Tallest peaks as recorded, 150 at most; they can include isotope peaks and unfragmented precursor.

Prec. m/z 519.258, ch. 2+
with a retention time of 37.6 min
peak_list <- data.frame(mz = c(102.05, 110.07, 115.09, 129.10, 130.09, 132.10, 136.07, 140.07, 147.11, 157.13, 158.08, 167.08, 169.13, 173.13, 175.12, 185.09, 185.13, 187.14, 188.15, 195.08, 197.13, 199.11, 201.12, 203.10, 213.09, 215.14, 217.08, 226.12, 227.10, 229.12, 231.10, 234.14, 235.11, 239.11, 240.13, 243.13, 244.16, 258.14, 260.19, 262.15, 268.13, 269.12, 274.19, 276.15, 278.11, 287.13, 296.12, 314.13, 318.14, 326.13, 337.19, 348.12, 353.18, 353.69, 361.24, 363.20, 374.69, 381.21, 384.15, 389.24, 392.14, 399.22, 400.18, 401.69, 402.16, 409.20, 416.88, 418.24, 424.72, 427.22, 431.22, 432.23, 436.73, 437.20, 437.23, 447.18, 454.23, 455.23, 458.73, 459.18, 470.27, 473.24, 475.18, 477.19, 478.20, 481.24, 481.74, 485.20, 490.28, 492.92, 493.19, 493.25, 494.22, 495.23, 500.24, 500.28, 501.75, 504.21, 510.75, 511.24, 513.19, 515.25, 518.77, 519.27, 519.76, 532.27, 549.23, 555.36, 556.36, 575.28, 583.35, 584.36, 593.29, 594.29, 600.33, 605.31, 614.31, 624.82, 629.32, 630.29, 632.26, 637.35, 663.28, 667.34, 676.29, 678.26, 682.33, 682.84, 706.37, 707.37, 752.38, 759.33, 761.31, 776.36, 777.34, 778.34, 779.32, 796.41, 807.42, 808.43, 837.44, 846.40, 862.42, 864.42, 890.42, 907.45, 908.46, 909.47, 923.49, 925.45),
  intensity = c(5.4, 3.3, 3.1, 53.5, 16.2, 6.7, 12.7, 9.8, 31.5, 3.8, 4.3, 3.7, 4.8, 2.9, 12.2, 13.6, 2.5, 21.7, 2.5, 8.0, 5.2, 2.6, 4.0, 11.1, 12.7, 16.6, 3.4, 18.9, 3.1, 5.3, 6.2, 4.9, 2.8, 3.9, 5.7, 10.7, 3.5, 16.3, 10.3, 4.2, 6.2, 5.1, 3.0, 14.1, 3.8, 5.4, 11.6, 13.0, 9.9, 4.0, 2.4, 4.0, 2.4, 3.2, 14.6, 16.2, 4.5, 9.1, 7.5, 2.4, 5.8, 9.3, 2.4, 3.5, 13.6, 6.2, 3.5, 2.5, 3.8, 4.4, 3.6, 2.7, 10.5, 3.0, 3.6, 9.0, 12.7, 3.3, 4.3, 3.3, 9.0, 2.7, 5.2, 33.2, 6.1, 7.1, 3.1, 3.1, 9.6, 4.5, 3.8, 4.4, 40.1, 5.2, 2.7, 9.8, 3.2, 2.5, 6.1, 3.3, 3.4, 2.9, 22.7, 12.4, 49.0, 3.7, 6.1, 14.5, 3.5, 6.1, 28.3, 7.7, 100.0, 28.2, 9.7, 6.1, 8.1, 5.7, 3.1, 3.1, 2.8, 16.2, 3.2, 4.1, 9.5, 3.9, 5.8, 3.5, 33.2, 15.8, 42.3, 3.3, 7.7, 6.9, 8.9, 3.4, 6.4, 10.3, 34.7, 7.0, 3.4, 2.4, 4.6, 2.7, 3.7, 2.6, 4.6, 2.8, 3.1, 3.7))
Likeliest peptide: ETTIVW(diox)EK
Confidence: 0.90
Mods: dioxidation on W6 | Elemental formula: C46H72N10O17 | Theoretical neutral mass: 1036.5077 Da | Backbone bonds with an ion: 7 of 7 | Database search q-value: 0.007 | Order taken from the database: none
Matched peaks: y4 at 593.29 | y1-H2O at 129.10 | y3 at 494.22 | y6 at 807.42 | y5 at 706.37 | y3-NH3 at 477.19 | y1 at 147.11 | y4 isotope at 594.29 | y2-H2O at 258.14 | y1-NH3 at 130.09 | y5 isotope at 707.37 | y2 at 276.15 | b3-H2O at 314.13 | b2-H2O at 213.09 | a2 at 203.10 | internal VW(diox)E at 447.18 | y6 isotope at 808.43 | b2 at 231.10 | y4-H2O at 575.28 | y3-NH3 isotope at 478.20 | a1 at 102.05 | y3 isotope at 495.23 | y7 at 908.46 | b4-H2O at 427.22 | internal TIVW(diox) at 532.27 | internal IVW(diox) at 431.22 | y5++ at 353.69 | y7 isotope at 909.47

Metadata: Protein digestion was performed with trypsin. Spectra were recorded on Orbitrap Fusion Lumos using HCD fragmentation.